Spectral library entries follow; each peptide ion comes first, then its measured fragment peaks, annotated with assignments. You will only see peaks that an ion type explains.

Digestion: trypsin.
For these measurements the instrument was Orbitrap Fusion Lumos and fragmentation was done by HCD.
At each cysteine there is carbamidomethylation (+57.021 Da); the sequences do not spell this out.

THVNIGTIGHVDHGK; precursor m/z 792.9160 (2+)
110.072=244 imm. H
129.103=325 y1-H2O
147.113=91 y1
167.093=64 GH-CO internal
195.088=184 GH internal
204.135=66 y2
209.140=385 HV-CO internal
211.120=69 a2
237.135=437 HV internal
239.115=1000 b2
338.184=468 b3
341.195=218 y3
452.228=235 b4
456.222=90 y4
537.318=84 a5
555.292=57 y5
565.312=228 b5
673.866=68 y13++
692.352=60 y6
742.395=53 y14++
749.373=194 y7
783.909=89 p-H2O++
784.410=110 p-NH3++
862.459=51 y8
963.504=72 y9
1002.519=51 y10-H2O
1020.528=392 y10
1133.613=76 y11
1244.646=53 b12
1247.657=196 y12
1346.729=107 y13
1347.730=135 y13 iso1
Confidence: confident, 99%